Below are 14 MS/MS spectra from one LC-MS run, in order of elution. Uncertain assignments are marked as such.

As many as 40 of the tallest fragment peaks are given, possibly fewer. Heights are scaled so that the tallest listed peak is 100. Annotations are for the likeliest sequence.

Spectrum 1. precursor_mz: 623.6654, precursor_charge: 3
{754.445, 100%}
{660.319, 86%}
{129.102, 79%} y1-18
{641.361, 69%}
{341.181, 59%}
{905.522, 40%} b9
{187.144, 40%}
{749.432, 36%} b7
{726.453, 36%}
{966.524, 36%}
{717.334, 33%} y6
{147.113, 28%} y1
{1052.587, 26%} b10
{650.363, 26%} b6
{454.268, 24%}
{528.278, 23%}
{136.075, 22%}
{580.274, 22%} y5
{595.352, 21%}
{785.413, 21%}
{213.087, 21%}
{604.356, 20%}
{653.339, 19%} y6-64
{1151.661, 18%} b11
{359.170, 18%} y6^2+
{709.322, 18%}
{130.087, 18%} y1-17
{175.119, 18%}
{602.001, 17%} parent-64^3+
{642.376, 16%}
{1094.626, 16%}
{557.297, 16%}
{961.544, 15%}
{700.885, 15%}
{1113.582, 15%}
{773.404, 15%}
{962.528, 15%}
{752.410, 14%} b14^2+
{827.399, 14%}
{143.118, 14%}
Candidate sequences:
  APIRPDVVGFVHTNM(+15.99)AK isolated at M+1 (0.99)
Cleavages seen: 8 of 16

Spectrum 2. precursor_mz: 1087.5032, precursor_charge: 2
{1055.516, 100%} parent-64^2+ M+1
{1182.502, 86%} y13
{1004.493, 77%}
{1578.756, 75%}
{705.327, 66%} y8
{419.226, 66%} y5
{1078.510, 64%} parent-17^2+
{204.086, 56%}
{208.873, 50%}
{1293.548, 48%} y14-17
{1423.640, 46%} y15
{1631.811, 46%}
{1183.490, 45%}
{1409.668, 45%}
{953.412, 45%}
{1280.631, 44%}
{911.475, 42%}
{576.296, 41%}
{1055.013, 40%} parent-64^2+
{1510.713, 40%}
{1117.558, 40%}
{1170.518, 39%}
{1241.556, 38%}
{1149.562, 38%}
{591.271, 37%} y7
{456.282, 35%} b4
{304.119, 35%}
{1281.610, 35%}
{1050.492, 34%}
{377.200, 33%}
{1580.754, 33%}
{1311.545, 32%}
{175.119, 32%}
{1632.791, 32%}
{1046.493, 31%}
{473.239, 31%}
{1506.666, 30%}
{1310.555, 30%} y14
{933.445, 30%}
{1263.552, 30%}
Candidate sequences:
  VIKDFM(+15.99)IQGGDFTNGDGTGGK isolated at M+1 (0.45)
  VIKDFM(+15.99)IQ(+0.98)GGDFTNGDGTGGK (0.20)
  VIKDFM(+15.99)IQGGDFTN(+0.98)GDGTGGK (0.20)
Protein: peptidylprolyl isomerase (pdam_00014048, A0A3M6TUJ7)

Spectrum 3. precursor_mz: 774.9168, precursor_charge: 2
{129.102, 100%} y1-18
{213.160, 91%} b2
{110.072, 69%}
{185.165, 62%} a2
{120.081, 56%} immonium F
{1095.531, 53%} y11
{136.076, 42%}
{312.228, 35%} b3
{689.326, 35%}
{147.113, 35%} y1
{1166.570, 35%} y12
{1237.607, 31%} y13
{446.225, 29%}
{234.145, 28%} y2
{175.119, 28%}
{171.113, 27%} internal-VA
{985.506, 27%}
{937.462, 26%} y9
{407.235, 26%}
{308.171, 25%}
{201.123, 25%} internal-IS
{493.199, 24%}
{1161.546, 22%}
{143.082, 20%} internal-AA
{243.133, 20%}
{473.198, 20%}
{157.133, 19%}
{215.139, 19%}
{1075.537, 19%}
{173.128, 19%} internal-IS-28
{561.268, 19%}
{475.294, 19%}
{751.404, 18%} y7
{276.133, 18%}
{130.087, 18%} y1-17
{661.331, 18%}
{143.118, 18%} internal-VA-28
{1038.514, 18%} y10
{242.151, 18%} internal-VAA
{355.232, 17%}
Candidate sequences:
  LVVAAGTGEFEAGISK (0.99)
Cleavages seen: 9 of 15

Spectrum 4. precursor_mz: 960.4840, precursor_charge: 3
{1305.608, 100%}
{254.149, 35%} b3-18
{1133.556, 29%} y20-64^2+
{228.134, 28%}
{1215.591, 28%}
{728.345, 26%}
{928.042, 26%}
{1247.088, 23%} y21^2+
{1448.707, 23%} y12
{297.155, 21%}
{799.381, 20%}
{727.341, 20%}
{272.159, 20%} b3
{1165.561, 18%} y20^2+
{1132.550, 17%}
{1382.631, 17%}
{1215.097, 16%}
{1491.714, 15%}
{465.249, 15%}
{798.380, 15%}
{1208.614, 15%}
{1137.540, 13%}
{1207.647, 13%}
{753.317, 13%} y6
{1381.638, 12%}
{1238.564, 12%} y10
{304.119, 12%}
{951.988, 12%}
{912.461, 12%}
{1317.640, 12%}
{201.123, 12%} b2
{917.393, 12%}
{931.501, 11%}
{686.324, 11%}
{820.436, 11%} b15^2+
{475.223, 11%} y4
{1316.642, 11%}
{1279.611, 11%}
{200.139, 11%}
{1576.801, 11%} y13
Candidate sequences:
  LSAIYGGTYM(+15.99)LDKPIEDIKYDENGR isolated at M+2 (0.90)
Cleavages seen: 9 of 24

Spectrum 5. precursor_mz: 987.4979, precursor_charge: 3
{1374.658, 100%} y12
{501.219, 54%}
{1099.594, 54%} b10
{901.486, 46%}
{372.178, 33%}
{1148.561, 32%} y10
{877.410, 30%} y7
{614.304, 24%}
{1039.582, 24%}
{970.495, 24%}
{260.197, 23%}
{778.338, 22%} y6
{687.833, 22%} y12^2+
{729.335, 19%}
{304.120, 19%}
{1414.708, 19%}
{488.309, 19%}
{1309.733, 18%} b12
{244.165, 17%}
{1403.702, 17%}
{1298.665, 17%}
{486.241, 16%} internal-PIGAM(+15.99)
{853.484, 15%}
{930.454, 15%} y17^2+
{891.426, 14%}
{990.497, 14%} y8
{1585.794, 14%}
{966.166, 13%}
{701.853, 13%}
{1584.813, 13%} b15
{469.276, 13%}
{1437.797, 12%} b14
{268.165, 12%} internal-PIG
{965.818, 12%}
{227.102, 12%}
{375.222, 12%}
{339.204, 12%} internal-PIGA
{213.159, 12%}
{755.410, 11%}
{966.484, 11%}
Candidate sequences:
  KATLQIGNC(+57.02)LPIGAM(+15.99)PEGTIVC(+57.02)NVEEK isolated at M+2 (0.90)
Cleavages seen: 8 of 26

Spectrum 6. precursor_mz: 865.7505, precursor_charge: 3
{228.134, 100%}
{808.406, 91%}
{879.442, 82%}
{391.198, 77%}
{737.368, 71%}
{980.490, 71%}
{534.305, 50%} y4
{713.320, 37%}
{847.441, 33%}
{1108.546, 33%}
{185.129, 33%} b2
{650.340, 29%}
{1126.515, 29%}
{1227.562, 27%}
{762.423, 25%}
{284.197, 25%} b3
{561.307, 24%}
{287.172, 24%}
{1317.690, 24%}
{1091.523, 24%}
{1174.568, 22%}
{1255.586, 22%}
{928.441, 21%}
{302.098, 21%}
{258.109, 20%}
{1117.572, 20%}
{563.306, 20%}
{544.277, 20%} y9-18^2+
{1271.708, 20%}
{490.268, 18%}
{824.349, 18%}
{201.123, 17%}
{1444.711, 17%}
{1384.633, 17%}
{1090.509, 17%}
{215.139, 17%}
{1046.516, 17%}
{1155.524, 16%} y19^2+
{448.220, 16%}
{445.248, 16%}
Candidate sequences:
  ALVLELC(+57.02)C(+57.02)NDKDGEDVEVPYVR isolated at M+2 (0.60)

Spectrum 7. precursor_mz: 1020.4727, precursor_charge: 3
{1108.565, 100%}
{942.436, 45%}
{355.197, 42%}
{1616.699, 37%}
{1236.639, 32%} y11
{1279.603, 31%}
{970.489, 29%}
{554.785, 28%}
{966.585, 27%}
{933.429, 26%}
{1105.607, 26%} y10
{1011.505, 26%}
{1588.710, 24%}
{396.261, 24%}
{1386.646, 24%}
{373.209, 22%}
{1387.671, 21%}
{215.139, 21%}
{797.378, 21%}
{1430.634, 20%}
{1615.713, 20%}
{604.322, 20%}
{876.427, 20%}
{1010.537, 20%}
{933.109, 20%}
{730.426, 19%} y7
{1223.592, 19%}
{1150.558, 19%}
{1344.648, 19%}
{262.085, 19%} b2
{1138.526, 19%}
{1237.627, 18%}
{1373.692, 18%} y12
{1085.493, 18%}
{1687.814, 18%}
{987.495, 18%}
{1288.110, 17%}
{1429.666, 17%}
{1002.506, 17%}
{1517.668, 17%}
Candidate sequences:
  M(+15.99)NPVDFEKDDDTNFHMDFIVAASNLR isolated at M+2 (0.55)

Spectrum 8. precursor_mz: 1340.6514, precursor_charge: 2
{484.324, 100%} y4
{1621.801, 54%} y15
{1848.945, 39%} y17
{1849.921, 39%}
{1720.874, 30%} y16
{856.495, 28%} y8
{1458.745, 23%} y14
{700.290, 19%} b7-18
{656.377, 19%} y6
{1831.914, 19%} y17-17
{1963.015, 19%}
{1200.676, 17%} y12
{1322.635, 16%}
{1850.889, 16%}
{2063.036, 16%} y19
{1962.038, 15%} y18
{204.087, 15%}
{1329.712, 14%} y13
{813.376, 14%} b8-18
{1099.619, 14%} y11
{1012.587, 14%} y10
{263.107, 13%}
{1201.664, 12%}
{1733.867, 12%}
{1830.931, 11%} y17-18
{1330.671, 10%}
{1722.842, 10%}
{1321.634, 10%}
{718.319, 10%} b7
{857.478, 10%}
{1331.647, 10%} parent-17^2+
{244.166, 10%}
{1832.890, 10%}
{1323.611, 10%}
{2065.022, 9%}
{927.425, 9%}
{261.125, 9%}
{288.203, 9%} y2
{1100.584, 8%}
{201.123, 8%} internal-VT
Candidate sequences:
  LEGDMATIQVYEETSGVTVGDPVLR isolated at M+1 (0.75)
  LEGDMATIQ(+0.98)VYEETSGVTVGDPVLR (0.15)

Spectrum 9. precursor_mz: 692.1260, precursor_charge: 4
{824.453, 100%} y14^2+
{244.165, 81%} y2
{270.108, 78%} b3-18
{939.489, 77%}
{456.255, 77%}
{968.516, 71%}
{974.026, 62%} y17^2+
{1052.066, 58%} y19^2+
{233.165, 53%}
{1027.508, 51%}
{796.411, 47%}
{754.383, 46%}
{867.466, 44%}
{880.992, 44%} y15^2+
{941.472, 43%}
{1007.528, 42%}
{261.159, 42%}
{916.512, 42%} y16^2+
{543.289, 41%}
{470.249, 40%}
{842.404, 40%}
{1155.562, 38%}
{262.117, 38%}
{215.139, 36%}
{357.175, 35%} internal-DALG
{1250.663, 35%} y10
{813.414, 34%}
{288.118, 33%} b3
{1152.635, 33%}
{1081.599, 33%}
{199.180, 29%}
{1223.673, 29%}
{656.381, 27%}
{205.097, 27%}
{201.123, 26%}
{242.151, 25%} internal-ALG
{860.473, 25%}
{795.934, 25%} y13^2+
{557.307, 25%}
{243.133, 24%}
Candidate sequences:
  GTELFLGVDALGLNIYEKEDKLTPK isolated at M+2 (0.90)
Cleavages seen: 9 of 24; Protein: FERM domain-containing protein (PMEA_00008696, A0AAU9WPV4)

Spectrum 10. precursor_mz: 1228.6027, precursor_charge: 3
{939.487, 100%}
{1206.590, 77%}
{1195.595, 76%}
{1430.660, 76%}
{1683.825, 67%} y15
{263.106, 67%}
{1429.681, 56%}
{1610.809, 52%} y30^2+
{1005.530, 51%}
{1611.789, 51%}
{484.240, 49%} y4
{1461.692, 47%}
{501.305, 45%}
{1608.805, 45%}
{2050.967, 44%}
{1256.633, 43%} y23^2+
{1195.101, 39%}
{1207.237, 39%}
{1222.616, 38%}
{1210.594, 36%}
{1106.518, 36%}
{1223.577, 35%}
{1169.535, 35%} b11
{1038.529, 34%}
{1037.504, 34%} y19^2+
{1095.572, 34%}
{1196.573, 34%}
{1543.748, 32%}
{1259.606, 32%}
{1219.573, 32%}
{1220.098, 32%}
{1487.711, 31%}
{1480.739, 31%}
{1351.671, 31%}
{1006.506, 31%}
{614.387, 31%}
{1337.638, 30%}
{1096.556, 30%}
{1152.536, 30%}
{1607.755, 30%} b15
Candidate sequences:
  AM(+15.99)ELDALANSHPIEVPVGHPGEIDEIFDAISYSK isolated at M+3 (0.60)

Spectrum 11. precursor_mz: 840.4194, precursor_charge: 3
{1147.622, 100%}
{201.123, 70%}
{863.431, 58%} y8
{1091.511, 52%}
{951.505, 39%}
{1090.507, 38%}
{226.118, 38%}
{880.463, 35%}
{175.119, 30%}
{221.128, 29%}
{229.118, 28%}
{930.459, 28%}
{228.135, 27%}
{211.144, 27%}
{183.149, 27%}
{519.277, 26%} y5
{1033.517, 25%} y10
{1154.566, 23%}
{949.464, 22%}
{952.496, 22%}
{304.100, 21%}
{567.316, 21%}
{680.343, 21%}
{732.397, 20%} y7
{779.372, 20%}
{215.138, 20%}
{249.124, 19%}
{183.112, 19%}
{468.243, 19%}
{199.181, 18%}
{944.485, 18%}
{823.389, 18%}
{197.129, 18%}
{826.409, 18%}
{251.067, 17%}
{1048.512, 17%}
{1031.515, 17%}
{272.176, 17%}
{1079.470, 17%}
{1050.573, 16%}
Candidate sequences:
  GVPQIEVTFDVDAN(+0.98)GIMNVSAVDK (0.30)
  GVPQIEVTFDVDANGIMNVSAVDK isolated at M+1 (0.30)

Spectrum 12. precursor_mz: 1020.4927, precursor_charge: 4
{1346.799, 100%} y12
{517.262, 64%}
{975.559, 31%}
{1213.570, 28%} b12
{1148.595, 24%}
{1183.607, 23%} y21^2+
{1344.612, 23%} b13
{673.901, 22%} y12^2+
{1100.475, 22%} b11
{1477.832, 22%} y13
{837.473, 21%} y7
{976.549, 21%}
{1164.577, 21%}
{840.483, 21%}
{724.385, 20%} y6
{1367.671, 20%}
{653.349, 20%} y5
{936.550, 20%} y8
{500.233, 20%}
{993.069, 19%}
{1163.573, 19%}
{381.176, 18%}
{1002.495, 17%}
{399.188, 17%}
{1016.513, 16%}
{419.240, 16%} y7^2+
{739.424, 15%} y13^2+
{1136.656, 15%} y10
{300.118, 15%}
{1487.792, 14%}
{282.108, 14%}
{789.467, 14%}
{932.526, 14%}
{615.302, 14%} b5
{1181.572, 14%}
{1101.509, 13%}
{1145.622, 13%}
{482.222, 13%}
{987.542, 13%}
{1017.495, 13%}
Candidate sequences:
  KEEDIGAGDQGLMFGYATDETEELMPLTVVLAHNLNR isolated at M+2 (0.90)
Cleavages seen: 12 of 36

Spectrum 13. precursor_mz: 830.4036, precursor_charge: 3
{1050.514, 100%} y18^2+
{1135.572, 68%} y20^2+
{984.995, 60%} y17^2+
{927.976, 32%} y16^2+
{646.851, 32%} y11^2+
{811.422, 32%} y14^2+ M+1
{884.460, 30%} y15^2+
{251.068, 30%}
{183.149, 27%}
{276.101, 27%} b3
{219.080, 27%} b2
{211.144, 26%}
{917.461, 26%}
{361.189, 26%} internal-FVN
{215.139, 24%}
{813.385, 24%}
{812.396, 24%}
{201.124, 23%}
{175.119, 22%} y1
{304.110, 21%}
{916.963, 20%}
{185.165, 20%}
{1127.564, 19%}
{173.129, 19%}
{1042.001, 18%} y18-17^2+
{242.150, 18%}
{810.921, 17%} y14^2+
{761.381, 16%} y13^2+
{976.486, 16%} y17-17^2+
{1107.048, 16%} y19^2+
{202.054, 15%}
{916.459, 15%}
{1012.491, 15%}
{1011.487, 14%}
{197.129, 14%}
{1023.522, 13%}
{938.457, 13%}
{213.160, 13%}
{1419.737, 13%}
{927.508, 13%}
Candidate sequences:
  AM(+15.99)GIMNSFVNDIFERIATEASR isolated at M+1 (0.90)
Cleavages seen: 10 of 21

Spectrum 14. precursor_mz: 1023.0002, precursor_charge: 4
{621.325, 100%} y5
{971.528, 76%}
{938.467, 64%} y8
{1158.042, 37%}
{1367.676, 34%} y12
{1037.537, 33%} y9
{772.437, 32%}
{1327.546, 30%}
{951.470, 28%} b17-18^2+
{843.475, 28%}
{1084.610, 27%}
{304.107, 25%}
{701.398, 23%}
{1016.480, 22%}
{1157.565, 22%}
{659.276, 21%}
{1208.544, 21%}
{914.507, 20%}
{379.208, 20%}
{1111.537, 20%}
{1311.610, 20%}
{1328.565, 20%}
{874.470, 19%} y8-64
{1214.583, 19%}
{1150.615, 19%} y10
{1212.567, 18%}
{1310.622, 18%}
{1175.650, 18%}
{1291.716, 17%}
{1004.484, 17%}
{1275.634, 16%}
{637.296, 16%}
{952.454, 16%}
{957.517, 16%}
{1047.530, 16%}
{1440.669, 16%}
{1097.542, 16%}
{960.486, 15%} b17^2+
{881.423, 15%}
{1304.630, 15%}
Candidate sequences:
  FIEGSWAILFAHPADYTPVC(+57.02)TTELGC(+57.02)LVGM(+15.99)IPEFTK isolated at M+2 (0.60)

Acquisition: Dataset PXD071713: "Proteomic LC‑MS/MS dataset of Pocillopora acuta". Sample origin: Pocillopora acuta. The study asks which coral proteins change at the onset of metamorphosis, from swimming planula to the metamorphosis-committed settler (stage 4). Pools of larvae from distinct brooding Pocillopora acuta parent colonies were sampled at both stages to consider maternal carry-over effects. The sample: material: whole larvae (pool of 10); time: stage 4 settler. Digestion of the proteins employed trypsin. The instrument in this experiment was Q Exactive HF; ions were fragmented by HCD.